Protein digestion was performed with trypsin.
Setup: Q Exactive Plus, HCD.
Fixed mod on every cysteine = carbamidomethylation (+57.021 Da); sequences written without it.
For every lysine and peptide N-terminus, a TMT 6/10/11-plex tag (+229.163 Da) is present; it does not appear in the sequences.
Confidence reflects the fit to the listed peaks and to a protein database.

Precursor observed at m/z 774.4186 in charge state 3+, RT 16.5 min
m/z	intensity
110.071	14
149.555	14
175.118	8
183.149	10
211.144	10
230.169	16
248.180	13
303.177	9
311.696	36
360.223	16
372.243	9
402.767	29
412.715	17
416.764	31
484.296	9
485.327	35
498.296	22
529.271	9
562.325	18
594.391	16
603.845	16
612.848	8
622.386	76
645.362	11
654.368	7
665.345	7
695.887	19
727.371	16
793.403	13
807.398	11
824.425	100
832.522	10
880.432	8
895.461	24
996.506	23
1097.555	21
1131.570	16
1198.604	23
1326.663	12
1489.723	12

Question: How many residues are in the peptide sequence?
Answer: 19 residues in total.

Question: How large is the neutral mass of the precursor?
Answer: By the relation M = (m/z − 1.00728) × 3, M is 2320.234 Da.

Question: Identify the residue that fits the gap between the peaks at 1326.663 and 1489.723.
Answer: For a gap of 163.060, the match is tyrosine (Y), with residue mass 163.063.

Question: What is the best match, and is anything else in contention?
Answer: AALHPLYQTTTAPPTPEQR
Match confidence: firm

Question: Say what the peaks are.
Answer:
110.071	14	Imm-H
149.555	14	n/a
175.118	8	y1
183.149	10	internal-PL-CO
211.144	10	internal-PL
230.169	16	intact tag
248.180	13	n/a
303.177	9	y2
311.696	36	b4^2
360.223	16	b5^2
372.243	9	b2
402.767	29	n/a
412.715	17	y7^2
416.764	31	b6^2
484.296	9	n/a
485.327	35	b3
498.296	22	b7^2
529.271	9	y4
562.325	18	b8^2
594.391	16	a4
603.845	16	b9-H2O^2
612.848	8	b9^2
622.386	76	b4
645.362	11	n/a
654.368	7	b10-H2O^2
665.345	7	n/a
695.887	19	n/a
727.371	16	y6
793.403	13	n/a
807.398	11	y7-NH3
824.425	100	y7
832.522	10	b6
880.432	8	n/a
895.461	24	y8
996.506	23	y9
1097.555	21	y10
1131.570	16	n/a
1198.604	23	y11
1326.663	12	y12
1489.723	12	y13

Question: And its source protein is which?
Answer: pH-response regulator protein palC (CTHT_0057520, G0SCK1, Chaetomium thermophilum), residues 143 to 161.

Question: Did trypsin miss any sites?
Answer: None were missed.